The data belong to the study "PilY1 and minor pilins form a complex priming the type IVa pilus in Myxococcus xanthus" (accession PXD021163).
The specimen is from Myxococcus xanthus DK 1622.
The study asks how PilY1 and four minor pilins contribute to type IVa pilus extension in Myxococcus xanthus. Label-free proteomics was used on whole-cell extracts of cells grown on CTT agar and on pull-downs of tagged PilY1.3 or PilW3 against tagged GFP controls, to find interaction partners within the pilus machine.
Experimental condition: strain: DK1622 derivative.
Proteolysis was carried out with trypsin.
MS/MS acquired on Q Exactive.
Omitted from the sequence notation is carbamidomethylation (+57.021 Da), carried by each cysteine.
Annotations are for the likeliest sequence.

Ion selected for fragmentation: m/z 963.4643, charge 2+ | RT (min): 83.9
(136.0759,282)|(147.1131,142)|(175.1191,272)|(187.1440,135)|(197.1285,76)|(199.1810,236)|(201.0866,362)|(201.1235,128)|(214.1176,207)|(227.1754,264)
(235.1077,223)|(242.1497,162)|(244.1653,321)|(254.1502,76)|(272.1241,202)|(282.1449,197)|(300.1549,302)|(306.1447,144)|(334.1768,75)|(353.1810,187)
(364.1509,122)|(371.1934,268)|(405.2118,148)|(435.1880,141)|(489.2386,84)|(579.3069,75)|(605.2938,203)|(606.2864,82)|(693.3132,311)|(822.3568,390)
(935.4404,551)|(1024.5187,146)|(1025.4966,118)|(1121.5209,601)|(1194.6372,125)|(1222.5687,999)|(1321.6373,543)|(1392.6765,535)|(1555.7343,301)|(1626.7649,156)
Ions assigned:
136.0759	immonium Y
175.1191	y1
201.0866	b2
201.1235	internal-VT
235.1077	internal-AY
242.1497	internal-AVA
282.1449	b3-H2O
300.1549	b3
306.1447	internal-AYA
334.1768	internal-VAY
353.1810	b4-H2O
371.1934	b4
405.2118	internal-AVAY
605.2938	b6
606.2864	y5
693.3132	y6
822.3568	y7
935.4404	y8
1121.5209	y9
1222.5687	y10
1321.6373	y11
1392.6765	y12
1555.7343	y13
1626.7649	y14
Best match: EAVAYAVTWLESSQESR, 99%
Mods: none
Molecular formula: C84H128N22O30
Calculated mass: 1924.9167 Da
Intensity explained: 75%
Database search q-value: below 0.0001
Protein: Conserved domain protein (MXAN_1193, Q1DD21)
Organism: Myxococcus xanthus
Neutral mass: 1924.914 Da
Stretches of unproven order: E1-A2, S13-S16